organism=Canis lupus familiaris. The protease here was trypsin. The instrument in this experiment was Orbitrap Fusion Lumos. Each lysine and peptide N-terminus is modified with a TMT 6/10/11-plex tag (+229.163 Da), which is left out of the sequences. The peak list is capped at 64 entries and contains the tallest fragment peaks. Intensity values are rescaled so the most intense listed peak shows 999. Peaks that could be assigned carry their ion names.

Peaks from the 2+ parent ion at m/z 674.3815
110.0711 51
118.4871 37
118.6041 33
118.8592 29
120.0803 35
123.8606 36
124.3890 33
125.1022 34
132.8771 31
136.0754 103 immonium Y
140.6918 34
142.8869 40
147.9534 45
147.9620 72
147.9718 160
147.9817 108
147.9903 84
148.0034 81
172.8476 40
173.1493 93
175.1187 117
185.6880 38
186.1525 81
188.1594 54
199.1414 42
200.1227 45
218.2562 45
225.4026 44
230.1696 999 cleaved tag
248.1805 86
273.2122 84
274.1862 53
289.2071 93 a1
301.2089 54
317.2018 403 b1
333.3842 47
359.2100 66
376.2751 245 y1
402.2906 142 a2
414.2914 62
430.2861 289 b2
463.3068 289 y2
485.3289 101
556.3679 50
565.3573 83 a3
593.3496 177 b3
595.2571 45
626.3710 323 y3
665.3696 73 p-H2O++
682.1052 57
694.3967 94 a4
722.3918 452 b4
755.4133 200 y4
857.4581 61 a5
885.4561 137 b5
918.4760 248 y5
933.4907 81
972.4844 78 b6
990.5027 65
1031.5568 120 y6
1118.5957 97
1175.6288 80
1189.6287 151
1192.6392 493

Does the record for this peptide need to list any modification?
Modifications to report: none.

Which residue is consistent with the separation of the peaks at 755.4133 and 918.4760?
Measured gap 163.0627 versus residue mass 163.0633: a match to tyrosine (Y).

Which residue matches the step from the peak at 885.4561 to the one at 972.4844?
The separation is 87.0283, consistent with serine (S) at residue mass 87.0320.

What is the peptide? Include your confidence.
1) SLYEYSK - 99%

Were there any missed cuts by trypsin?
There are none.

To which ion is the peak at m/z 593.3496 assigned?
The annotation at m/z 593.3496 is b3, which stands for the first 3 residues (SLY), charge 1+.